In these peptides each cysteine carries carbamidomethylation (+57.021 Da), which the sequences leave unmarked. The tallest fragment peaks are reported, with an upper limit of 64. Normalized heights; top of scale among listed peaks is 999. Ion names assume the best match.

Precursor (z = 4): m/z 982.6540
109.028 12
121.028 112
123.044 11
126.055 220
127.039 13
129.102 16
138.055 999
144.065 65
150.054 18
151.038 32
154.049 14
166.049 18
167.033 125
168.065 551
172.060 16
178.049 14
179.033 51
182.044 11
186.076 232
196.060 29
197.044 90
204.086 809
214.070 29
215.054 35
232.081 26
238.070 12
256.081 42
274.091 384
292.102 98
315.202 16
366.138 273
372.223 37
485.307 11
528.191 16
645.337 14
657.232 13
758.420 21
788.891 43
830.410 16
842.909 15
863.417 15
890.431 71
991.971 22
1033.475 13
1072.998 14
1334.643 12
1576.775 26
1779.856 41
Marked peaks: 315.202 (y3 +PAK), 372.223 (y4 +G), 485.307 (y5 +I), 645.337 (y6 +C), 758.420 (y7 +L), 1033.475 (y9 +CD), 1334.643 (y12 +STL), 129.102 (y1-H2O), 138.055 (ox HexNAc fragment), 144.065 (ox HexNAc fragment), 168.065 (ox HexNAc-2H2O), 186.076 (ox HexNAc-H2O), 204.086 (ox HexNAc), 366.138 (ox HexHexNAc), 528.191 (ox Hex2HexNAc), 788.891 (Y0++), 890.431 (Y1++), 991.971 (Y2++), 1072.998 (Y3++), 1576.775 (Y0), 1779.856 (Y1)
Interpretation: KNSTLCDLCIGPAK, glycosylated (about 2351 Da of glycan, composition uncertain) (high)
Precursor neutral mass: 3926.587 Da

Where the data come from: Biological source: Rattus norvegicus. Recorded for this sample: method: nanoLC-MS/MS, data-dependent acquisition, label-free. Digest: trypsin.